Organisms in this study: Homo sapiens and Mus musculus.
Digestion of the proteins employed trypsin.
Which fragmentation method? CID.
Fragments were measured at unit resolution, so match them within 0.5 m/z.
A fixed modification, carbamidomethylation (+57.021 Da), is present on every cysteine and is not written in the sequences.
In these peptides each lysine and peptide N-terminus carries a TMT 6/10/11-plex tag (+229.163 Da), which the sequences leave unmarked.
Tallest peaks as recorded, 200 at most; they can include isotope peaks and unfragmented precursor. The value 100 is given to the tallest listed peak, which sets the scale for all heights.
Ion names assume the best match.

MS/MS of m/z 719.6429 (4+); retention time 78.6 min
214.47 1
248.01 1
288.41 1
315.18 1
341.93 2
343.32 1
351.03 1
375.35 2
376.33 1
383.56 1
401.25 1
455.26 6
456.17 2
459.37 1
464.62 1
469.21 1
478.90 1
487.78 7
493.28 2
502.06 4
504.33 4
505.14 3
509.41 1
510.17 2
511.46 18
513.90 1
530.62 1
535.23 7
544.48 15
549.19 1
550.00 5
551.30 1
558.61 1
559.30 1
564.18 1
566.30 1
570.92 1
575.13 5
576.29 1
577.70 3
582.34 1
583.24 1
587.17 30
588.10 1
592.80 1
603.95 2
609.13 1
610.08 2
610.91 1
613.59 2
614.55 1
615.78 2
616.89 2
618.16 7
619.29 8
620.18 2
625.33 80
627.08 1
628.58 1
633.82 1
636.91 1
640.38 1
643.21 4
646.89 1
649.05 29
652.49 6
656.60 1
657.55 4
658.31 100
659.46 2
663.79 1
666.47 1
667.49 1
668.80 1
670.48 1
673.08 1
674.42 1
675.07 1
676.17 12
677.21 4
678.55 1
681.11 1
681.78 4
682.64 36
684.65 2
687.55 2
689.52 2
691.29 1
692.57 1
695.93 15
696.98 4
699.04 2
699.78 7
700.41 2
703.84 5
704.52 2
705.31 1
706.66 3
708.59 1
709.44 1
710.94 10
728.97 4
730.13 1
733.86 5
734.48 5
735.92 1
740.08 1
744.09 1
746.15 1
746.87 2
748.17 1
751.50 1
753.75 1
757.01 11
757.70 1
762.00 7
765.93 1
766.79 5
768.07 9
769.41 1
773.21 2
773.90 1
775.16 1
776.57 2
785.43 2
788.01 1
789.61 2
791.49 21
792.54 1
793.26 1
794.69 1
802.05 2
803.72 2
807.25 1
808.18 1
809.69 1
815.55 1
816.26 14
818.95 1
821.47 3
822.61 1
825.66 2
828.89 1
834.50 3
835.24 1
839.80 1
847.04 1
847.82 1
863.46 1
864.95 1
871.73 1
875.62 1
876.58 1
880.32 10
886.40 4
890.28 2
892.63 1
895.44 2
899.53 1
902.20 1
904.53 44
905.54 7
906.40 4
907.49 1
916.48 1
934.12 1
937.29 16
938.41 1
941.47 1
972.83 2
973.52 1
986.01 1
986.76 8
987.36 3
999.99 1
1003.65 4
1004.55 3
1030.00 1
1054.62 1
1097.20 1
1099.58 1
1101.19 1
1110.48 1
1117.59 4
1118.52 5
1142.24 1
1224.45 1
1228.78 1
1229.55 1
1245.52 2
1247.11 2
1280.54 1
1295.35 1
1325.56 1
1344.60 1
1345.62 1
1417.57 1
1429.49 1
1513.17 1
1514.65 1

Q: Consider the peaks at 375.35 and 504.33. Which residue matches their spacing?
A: The two peaks differ by 128.98; this matches glutamate (E), residue mass 129.04.

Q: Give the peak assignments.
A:
y3 375.35
y4 504.33
b12^3+ 511.46
b13^3+ 544.48
b14^3+ 587.17
b15^3+ 625.33
b16^3+ 658.31
y6 676.17
y6 M+1 677.21
b10^2+ 682.64
b17^3+ 695.93
y14^2+ 757.01
b19^3+ 768.07
y7 791.49
y7 M+1 792.54
b13^2+ 816.26
y15^2+ 821.47
b14^2+ 880.32
y8 904.53
y8 M+1 905.54
b15^2+ 937.29
b16^2+ 986.76
y9 1003.65
y9 M+1 1004.55
y10 1117.59

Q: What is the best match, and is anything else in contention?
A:
1. RLEGELVAHEPAVQNVLDTAESLR, probability 0.99

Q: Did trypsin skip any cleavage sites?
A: 1 missed: after R1.

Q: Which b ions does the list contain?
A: b10, b12, b13, b14, b15, b16, b17 and b19.

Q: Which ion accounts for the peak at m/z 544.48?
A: m/z 544.48 is labelled b13^3+, which refers to the first 13 residues (RLEGELVAHEPAV), charge 3+.